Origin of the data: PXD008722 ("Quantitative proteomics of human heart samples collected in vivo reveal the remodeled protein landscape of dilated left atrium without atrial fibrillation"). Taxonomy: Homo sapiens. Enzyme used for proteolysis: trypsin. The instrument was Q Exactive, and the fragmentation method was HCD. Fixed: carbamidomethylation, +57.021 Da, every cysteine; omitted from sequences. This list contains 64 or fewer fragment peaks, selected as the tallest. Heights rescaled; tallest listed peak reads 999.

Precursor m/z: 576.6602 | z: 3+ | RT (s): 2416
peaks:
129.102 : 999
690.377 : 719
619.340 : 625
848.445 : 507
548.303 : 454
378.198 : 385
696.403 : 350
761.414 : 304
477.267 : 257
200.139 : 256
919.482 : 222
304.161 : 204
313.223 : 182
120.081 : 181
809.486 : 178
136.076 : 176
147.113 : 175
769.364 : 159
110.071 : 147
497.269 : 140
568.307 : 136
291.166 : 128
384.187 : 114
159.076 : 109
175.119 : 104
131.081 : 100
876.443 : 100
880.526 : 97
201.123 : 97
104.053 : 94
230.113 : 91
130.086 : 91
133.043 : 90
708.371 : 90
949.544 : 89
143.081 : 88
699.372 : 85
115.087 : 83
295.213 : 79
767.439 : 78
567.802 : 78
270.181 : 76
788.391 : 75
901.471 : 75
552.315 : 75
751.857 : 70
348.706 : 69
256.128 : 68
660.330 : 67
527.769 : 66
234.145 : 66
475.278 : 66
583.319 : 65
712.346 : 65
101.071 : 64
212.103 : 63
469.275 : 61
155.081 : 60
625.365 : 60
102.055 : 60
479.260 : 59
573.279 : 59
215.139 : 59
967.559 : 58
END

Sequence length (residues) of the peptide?
Number of residues: 20.

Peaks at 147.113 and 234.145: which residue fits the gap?
Taking the difference yields 87.032, in agreement with serine (S), residue mass 87.032.

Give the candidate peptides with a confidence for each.
AKIPGTGALASAAAAVSGSK [99%]

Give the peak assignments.
| m/z | ion |
|---|---|
| 115.087 | AA-CO internal |
| 129.102 | y1-H2O |
| 130.086 | y1-NH3 |
| 131.081 | GT-CO internal |
| 143.081 | AA internal |
| 147.113 | y1 |
| 155.081 | PG internal |
| 159.076 | GT internal |
| 200.139 | b2 |
| 212.103 | TGA-H2O internal |
| 230.113 | TGA internal |
| 234.145 | y2 |
| 256.128 | PGT internal |
| 291.166 | y3 |
| 295.213 | b3-H2O |
| 313.223 | b3 |
| 348.706 | b8²⁺ |
| 378.198 | y4 |
| 384.187 | PGTGA internal |
| 475.278 | b11-H2O²⁺ |
| 477.267 | y5 |
| 497.269 | PGTGAL internal |
| 548.303 | y6 |
| 619.340 | y7 |
| 625.365 | b7 |
| 690.377 | y8 |
| 696.403 | b8 |
| 699.372 | y17-H2O²⁺ |
| 708.371 | y17²⁺ |
| 761.414 | y9 |
| 809.486 | b9 |
| 848.445 | y10 |
| 880.526 | b10 |
| 901.471 | y11-H2O |
| 919.482 | y11 |
| 949.544 | b11-H2O |
| 967.559 | b11 |

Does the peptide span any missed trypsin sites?
Cleavage did not occur after K2; the total is 1.